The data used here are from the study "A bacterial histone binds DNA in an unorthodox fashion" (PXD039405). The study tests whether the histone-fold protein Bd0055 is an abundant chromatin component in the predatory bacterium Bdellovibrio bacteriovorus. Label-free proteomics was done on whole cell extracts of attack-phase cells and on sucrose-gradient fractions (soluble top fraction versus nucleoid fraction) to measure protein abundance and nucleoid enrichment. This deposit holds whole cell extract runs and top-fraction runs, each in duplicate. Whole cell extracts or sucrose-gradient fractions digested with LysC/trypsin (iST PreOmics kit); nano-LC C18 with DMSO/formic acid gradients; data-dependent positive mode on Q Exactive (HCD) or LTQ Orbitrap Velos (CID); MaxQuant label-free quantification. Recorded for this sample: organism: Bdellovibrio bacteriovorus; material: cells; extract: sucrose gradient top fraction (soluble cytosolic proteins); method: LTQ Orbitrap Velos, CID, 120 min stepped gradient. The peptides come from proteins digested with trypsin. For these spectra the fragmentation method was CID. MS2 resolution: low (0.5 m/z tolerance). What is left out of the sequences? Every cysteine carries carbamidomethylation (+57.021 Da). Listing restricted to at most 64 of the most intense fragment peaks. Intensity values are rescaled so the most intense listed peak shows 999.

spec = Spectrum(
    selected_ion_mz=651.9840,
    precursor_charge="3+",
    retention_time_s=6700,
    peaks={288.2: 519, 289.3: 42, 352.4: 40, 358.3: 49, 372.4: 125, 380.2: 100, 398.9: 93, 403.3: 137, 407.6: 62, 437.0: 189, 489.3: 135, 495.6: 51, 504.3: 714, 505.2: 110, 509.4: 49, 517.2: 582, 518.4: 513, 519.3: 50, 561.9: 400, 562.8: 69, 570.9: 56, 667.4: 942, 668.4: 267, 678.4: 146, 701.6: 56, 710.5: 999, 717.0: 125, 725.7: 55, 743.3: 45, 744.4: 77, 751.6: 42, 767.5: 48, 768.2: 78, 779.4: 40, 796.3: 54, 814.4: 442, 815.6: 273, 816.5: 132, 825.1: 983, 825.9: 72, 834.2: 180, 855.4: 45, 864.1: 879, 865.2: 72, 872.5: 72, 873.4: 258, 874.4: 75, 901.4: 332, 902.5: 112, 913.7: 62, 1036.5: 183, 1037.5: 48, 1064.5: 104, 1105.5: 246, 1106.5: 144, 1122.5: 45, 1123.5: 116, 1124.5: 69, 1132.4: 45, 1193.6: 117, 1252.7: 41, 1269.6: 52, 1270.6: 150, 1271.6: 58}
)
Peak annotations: 288.2 = y2 +LR; 403.3 = y3 +D; 504.3 = y4 +T; 667.4 = y5 +Y; 814.4 = y6 +F; 901.4 = y7 +S; 1064.5 = y8 +Y; 1193.6 = y9 +E; 710.5 = y11 2+ +PE; 864.1 = y14 2+ +GLH; 913.7 = y15 2+ +V; 570.9 = b10 2+; 834.2 = b14 2+; 380.2 = b4-H2O; 517.2 = b5-H2O; 744.4 = b7-NH3; 372.4 = b7-H2O 2+; 872.5 = b8-H2O; 873.4 = b8-NH3; 437.0 = b8-H2O 2+; 1036.5 = b9-NH3; 1122.5 = b10-H2O; 1123.5 = b10-NH3; 561.9 = b10-H2O 2+; 1269.6 = b11-H2O; 1270.6 = b11-NH3; 717.0 = b12-H2O 2+; 767.5 = b13-H2O 2+; 825.1 = b14-H2O 2+; 505.2 = y4 13C; 668.4 = y5 13C; 815.6 = y6 13C; 874.4 = b8-NH3 13C; 902.5 = y7 13C; 1037.5 = b9-NH3 13C; 1124.5 = b10-NH3 13C; 1271.6 = b11-NH3 13C
Possible peptides:
  QVGLHPEEYSFYTDLR (0.99)
Monoisotopic mass: 1952.9268 Da; Matched intensity: 80%; Protein: Asparagine--tRNA ligase (asnS, Q6MP15); Protein positions: 457-472; Residues the ladder does not order: G3-H5, P6-E7, L15-R16